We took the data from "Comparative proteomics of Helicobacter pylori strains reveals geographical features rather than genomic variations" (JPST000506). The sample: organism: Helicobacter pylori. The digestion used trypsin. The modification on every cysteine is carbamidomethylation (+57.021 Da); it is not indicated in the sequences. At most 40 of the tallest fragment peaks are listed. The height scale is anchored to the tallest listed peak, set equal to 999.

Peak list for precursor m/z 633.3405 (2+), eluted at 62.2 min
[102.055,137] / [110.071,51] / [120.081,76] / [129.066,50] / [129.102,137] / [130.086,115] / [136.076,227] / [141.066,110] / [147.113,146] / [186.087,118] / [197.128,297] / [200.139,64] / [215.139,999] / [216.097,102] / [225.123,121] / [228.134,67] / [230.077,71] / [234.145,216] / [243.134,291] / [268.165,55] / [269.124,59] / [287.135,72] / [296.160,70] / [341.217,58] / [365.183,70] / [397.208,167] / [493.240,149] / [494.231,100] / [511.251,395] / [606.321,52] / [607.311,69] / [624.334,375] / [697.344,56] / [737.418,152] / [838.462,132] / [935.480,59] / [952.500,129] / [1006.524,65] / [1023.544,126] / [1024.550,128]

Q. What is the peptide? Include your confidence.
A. ELANTLLNYSK, high

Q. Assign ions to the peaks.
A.
147.113  y1 +K
234.145  y2 +S
397.208  y3 +Y
511.251  y4 +N
624.334  y5 +L
737.418  y6 +L
838.462  y7 +T
952.500  y8 +N
1023.544  y9 +A
243.134  b2 +EL
129.102  y1-H2O
130.086  y1-NH3
493.240  y4-H2O
606.321  y5-H2O
607.311  y5-NH3
935.480  y8-NH3
1006.524  y9-NH3
225.123  b2-H2O
296.160  b3-H2O
102.055  a1
215.139  a2
186.087  internal-AN
200.139  internal-LN-CO
216.097  internal-NT
228.134  internal-LN
269.124  internal-ANT-H2O
287.135  internal-ANT
341.217  internal-LLN
136.076  imm Y
1024.550  y9 isotope